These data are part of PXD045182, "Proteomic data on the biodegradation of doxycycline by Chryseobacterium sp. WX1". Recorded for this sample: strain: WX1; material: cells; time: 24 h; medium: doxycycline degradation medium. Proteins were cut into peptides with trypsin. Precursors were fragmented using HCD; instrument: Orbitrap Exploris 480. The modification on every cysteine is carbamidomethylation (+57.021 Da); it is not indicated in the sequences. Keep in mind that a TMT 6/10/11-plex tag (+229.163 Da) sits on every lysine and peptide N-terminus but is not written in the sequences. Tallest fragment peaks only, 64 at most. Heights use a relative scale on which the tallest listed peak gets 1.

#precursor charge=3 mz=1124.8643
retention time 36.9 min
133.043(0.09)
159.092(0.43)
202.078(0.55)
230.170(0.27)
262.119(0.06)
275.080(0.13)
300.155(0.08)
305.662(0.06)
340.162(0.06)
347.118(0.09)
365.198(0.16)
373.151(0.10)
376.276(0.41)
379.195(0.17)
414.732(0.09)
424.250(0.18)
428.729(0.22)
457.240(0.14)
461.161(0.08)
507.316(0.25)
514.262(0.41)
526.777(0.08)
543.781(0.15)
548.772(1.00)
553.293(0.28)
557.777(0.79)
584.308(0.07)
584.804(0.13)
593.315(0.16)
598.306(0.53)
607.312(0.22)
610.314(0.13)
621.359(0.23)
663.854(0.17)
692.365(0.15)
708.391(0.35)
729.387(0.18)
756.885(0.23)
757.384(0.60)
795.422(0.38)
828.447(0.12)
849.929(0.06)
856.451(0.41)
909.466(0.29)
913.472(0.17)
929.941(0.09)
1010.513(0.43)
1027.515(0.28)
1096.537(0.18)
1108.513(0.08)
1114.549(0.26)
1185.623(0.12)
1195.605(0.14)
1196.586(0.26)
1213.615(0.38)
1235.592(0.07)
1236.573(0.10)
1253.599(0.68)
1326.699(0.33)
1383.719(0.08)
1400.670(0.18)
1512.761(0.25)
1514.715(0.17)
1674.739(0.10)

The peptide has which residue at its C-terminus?
The residue is lysine (K).

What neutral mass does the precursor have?
Using (m/z − 1.00728) × 3, the mass is 3371.571 Da.

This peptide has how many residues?
Residue count: 27.

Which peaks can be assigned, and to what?
mz,ion
376.28,y(1)
507.32,y(2)
621.36,y(3)
708.39,y(4)
795.42,y(5)
909.47,y(6)
1010.51,y(7)
1196.59,y(9)
1253.60,y(10)
1400.67,y(11)
1514.72,y(12)
1674.74,y(13)
424.25,b(2)
553.29,b(3)
610.31,b(4)
305.66,b(4)^2+
757.38,b(5)
379.20,b(5)^2+
856.45,b(6)
428.73,b(6)^2+
913.47,b(7)
457.24,b(7)^2+
1027.52,b(8)
514.26,b(8)^2+
1114.55,b(9)
557.78,b(9)^2+
1213.62,b(10)
607.31,b(10)^2+
1326.70,b(11)
663.85,b(11)^2+
1383.72,b(12)
692.37,b(12)^2+
1512.76,b(13)
756.89,b(13)^2+
849.93,b(14)^2+
929.94,b(15)^2+
1108.51,y(8)-NH3
1235.59,y(10)-H2O
1236.57,y(10)-NH3
1096.54,b(9)-H2O
548.77,b(9)-H2O^2+
1195.61,b(10)-H2O
598.31,b(10)-H2O^2+
729.39,a(5)
1185.62,a(10)
262.12,internal NF
275.08,internal CN
300.16,internal IGE
347.12,internal WC
373.15,internal GEW
461.16,internal WCN
133.04,immonium C(cam)
159.09,immonium W
230.17,intact tag

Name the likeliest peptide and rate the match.
GHEGFVGNSVIGEWCNFGADTNSSNMK
Estimated confidence: 99%

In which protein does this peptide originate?
Glucose-1-phosphate thymidylyltransferase (EU348_01515, A0A411DTS6, Chryseobacterium indologenes), residues 249 to 275.

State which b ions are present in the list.
b2, b3, b4, b5, b6, b7, b8, b9, b10, b11, b12, b13, b14 and b15.